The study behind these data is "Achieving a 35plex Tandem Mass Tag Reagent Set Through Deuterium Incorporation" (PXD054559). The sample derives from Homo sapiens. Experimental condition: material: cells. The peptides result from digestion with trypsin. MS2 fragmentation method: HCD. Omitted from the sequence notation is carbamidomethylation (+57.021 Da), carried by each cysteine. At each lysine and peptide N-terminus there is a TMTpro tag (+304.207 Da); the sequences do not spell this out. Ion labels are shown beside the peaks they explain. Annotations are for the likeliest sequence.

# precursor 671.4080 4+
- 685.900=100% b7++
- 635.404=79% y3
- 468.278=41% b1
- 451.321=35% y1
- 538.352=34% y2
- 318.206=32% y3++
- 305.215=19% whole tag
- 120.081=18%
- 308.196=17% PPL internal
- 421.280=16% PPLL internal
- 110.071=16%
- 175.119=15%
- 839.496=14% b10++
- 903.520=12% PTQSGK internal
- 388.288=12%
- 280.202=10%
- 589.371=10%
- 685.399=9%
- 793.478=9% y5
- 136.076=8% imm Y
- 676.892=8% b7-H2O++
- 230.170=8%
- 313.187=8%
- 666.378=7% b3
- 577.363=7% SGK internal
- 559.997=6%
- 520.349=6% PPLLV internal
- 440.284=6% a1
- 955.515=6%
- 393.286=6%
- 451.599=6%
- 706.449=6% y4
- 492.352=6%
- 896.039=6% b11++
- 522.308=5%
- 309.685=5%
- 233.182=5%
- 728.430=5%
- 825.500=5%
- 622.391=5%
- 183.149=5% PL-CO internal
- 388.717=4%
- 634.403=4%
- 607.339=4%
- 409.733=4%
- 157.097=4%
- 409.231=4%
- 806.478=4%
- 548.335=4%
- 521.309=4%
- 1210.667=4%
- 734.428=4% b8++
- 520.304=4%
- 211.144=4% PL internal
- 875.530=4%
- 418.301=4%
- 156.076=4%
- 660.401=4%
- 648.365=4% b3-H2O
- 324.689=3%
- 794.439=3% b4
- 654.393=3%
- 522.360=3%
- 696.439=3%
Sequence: YPTQSGKPPLLVSAPSK
ID confidence: secure
PTMs: only the fixed ones
Formula: C105[13C]21H207N23[15N]6O33
Error: +3.4 ppm
Bond coverage: 12 of 16
From protein: ATP-dependent RNA helicase DDX24 (DDX24, Q9GZR7)
Precursor neutral mass: 2681.603 Da
Order not shown by the fragments: P2-T3, S5-K7, P9-L10